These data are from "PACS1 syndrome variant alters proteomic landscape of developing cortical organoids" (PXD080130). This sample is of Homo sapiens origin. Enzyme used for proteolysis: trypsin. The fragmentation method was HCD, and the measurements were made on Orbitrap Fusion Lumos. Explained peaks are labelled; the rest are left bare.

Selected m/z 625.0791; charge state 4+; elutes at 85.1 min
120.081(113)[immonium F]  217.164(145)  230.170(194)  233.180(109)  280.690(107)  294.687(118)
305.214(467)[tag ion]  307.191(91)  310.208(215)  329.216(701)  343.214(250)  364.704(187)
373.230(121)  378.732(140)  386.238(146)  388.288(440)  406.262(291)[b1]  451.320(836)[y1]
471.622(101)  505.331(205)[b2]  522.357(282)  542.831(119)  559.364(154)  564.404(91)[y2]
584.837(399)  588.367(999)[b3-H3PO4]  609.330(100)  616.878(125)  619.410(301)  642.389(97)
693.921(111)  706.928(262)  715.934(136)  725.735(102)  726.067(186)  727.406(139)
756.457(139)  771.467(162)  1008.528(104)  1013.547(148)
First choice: [TMTpro]-TVT[Phospho]FRWQENQMQIK[TMTpro]
Confidence: likely, 75%